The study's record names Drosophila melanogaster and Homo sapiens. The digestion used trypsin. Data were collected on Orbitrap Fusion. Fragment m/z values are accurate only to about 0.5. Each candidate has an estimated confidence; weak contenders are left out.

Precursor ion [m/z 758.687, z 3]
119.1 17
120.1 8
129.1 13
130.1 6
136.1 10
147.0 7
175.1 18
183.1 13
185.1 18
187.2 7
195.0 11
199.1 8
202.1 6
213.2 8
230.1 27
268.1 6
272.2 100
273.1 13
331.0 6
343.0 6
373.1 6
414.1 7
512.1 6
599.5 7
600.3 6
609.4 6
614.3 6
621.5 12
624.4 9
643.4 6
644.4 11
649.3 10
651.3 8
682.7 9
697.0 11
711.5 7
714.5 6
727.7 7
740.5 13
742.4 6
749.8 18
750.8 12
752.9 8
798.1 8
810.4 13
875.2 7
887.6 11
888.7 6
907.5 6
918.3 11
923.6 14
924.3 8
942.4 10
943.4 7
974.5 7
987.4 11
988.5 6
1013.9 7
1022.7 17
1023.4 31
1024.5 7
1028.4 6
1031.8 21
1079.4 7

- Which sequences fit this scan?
  TQPLGEDGKTPQFAC(+57.02)AGEDPR
Confidence: high, 99%

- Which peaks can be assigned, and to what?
  175.1 [y1]; 202.1 [a2]; 230.1 [b2]; 272.2 [y2]; 624.4 [y11^2+]; 644.4 [y6]; 682.7 [y19^3+]; 918.3 [y17^2+]; 974.5 [y18^2+]; 1013.9 [y19-H2O^2+]; 1023.4 [y19^2+]

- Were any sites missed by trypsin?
  The missed-cleavage count is 1, with no cut after K9.

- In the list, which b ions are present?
  b2.

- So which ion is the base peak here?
  The identity of the m/z 272.2 peak is y2: the last 2 residues (PR), charge 1+.

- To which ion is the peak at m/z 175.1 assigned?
  The ion at m/z 175.1 is y1, corresponding to the last residue (R), charge 1+.